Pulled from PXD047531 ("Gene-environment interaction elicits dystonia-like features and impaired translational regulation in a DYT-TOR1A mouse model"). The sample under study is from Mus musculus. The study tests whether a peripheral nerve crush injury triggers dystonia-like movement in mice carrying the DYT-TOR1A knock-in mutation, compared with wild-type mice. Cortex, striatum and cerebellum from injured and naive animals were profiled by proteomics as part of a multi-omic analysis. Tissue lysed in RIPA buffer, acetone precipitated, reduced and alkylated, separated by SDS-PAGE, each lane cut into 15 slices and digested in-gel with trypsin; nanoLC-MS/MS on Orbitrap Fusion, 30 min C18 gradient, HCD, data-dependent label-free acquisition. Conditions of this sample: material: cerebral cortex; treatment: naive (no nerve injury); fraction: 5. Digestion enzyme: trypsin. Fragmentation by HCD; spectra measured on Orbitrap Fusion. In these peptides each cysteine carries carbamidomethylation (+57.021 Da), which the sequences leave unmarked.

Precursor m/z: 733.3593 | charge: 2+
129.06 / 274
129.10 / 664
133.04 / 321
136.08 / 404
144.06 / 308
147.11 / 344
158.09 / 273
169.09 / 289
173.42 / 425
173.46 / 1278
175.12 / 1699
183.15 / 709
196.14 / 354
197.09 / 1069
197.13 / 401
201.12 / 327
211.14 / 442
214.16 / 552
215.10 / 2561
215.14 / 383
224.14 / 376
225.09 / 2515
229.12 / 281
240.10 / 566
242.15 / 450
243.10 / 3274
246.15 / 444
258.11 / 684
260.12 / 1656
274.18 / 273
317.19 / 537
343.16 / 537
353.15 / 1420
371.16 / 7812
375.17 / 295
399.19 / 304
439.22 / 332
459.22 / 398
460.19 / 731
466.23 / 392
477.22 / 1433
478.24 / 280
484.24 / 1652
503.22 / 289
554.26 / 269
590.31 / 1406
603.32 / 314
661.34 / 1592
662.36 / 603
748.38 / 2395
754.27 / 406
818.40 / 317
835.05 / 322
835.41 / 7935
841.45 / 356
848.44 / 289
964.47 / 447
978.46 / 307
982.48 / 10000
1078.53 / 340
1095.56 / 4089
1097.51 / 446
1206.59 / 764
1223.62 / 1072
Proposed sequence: [Acetyl]-AEQLFSSALCAAR
How sure: 85%
Not ruled out: none
PTMs: acetylation on the N-terminus; Molecular formula: C62H100N18O21S; Theoretical neutral mass: 1464.7031 Da; Precursor error: +0.6 ppm; Share of listed intensity explained: 79%; From protein: Chronophin (Pdxp, P60487); Protein positions: 82-94; Organism: Mus musculus; Order not shown by the fragments: A1-E2
Fragment ions:
129.06 / 274 "?"
129.10 / 664 "?"
133.04 / 321 "immonium C(cam)"
136.08 / 404 "?"
144.06 / 308 "?"
147.11 / 344 "?"
158.09 / 273 "y1-NH3"
169.09 / 289 "?"
173.42 / 425 "?"
173.46 / 1278 "?"
175.12 / 1699 "y1"
183.15 / 709 "?"
196.14 / 354 "?"
197.09 / 1069 "?"
197.13 / 401 "?"
201.12 / 327 "?"
211.14 / 442 "?"
214.16 / 552 "int QL-CO"
215.10 / 2561 "a2"
215.14 / 383 "?"
224.14 / 376 "?"
225.09 / 2515 "b2-H2O"
229.12 / 281 "?"
240.10 / 566 "int EQ-H2O"
242.15 / 450 "int QL"
243.10 / 3274 "b2"
246.15 / 444 "y2"
258.11 / 684 "int EQ"
260.12 / 1656 "?"
274.18 / 273 "?"
317.19 / 537 "y3"
343.16 / 537 "a3"
353.15 / 1420 "b3-H2O"
371.16 / 7812 "b3"
375.17 / 295 "?"
399.19 / 304 "?"
439.22 / 332 "?"
459.22 / 398 "?"
460.19 / 731 "y4-NH3"
466.23 / 392 "b4-H2O"
477.22 / 1433 "y4"
478.24 / 280 "?"
484.24 / 1652 "b4"
503.22 / 289 "?"
554.26 / 269 "?"
590.31 / 1406 "y5"
603.32 / 314 "?"
661.34 / 1592 "y6"
662.36 / 603 "?"
748.38 / 2395 "y7"
754.27 / 406 "?"
818.40 / 317 "?"
835.05 / 322 "?"
835.41 / 7935 "y8"
841.45 / 356 "?"
848.44 / 289 "?"
964.47 / 447 "y9-H2O"
978.46 / 307 "?"
982.48 / 10000 "y9"
1078.53 / 340 "y10-NH3"
1095.56 / 4089 "y10"
1097.51 / 446 "?"
1206.59 / 764 "y11-NH3"
1223.62 / 1072 "y11"